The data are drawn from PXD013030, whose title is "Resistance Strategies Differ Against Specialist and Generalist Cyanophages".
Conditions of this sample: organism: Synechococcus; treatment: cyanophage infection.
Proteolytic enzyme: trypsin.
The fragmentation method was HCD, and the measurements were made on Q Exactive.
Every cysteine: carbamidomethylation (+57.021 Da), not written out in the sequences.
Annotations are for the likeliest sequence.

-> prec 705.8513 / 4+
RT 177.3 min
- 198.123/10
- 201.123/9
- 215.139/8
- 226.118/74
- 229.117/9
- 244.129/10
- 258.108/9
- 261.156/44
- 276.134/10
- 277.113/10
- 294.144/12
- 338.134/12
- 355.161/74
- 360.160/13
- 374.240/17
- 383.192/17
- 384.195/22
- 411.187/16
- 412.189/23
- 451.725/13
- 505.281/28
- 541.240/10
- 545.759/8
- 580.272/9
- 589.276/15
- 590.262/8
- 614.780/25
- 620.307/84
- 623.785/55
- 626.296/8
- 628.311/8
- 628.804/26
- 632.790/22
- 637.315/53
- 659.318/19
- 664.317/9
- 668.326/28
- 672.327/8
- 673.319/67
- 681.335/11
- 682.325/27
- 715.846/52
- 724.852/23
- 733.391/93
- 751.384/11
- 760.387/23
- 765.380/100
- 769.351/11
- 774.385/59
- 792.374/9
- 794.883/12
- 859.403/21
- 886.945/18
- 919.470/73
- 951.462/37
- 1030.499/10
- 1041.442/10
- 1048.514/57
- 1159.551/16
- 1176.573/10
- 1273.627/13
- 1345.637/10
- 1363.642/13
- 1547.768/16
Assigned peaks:
- y2+, 261.156
- y3+, 374.240
- y4+, 505.281
- y5+, 620.307
- y6+, 733.391
- y7+, 919.470
- y8+, 1048.514
- y9+, 1176.573
- y10+, 1273.627
- y10++, 637.315
- b13++, 681.335
- b14++, 724.852
- b15+, 1547.768
- b15++, 774.385
- b17++, 886.945
- b18++, 951.462
- y2-NH3+, 244.129
- y7-NH3++, 451.725
- y8-H2O+, 1030.499
- y9-NH3+, 1159.551
- y9-NH3++, 580.272
- y10-H2O++, 628.311
- b13-H2O++, 672.327
- b14-H2O++, 715.846
- b15-H2O++, 765.380
- PQ-CO internal, 198.123
- LD-CO internal, 201.123
- PQ internal, 226.118
- LD internal, 229.117
- QE internal, 258.108
- PQE internal, 355.161
- LDM internal, 360.160
- PQEW internal, 541.240
- PQEWLD internal, 769.351
Peptide matches: {"AIPNTHLVM(ox)HGSSSVPQEWLDMINK": "90%"}
Chemical formula: C123H194N34O38S2 | Explained intensity: 66% | Residues the ladder does not order: A1-S13, N24-K25